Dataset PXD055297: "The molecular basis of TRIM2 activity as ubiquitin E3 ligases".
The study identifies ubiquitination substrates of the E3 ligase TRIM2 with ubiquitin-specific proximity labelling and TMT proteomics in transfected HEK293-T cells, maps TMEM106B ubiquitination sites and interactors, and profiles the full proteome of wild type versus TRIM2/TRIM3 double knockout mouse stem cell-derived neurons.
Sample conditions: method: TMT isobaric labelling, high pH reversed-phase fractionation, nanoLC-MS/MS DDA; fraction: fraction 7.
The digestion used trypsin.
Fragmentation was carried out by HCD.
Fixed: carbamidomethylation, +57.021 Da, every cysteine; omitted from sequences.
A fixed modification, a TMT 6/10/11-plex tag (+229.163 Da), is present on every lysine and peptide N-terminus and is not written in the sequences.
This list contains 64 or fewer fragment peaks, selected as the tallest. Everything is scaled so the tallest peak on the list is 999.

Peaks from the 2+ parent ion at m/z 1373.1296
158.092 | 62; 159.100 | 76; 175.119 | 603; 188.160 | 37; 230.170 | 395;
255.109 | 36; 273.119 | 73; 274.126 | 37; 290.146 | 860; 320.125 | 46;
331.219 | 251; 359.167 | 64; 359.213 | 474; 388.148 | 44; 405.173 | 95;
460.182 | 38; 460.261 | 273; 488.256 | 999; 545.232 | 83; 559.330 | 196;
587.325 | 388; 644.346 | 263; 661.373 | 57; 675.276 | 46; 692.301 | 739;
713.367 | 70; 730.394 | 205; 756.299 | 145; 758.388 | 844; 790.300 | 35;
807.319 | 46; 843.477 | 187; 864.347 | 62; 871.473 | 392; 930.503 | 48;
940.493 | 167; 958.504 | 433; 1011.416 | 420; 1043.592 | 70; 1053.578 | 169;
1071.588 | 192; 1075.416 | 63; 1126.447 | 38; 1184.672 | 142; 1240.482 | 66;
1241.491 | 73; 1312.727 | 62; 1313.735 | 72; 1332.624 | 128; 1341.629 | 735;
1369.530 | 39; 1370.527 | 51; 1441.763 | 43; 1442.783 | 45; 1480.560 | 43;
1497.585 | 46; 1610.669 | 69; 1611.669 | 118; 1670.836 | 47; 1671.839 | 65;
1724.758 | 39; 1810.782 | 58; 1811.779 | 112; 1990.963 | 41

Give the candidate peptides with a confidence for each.
EEVGNISILQENDFGDFGM[+15.9949]DDR
Match probability: 0.99
Could also be: none in contention

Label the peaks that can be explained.
y1-NH3 = 158.092 | y1 = 175.119 | cleaved tag = 230.170 | y2-NH3 = 273.119 | y2 = 290.146 | internal DFG = 320.125 | a1 = 331.219 | b1 = 359.213 | y3-NH3 = 388.148 | y3 = 405.173 | a2 = 460.261 | b2 = 488.256 | y5-CH4SO = 545.232 | a3 = 559.330 | b3 = 587.325 | b4 = 644.346 | y6-CH4SO = 692.301 | a5 = 730.394 | y6 = 756.299 | b5 = 758.388 | a6 = 843.477 | y8-CH4SO = 864.347 | b6 = 871.473 | b7-H2O = 940.493 | b7 = 958.504 | y9-CH4SO = 1011.416 | a8 = 1043.592 | b8-H2O = 1053.578 | b8 = 1071.588 | y9 = 1075.416 | y10-CH4SO = 1126.447 | b9 = 1184.672 | y11-CH4SO = 1240.482 | y11-CH4SO isotope = 1241.491 | b10 = 1312.727 | b10 isotope = 1313.735 | y12-CH4SO = 1369.530 | y12-CH4SO isotope = 1370.527 | b11 = 1441.763 | y13-CH4SO = 1497.585 | y14-CH4SO = 1610.669 | y14-CH4SO isotope = 1611.669 | b13 = 1670.836 | b13 isotope = 1671.839 | y16-CH4SO = 1810.782 | y16-CH4SO isotope = 1811.779

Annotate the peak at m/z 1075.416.
m/z 1075.416 is identified as y9, representing the last 9 residues (FGDFGMDDR), charge 1+.

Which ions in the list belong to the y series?
y1, y2, y3, y6 and y9.

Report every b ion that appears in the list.
b1, b2, b3, b4, b5, b6, b7, b8, b9, b10, b11 and b13.

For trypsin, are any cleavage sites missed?
None present.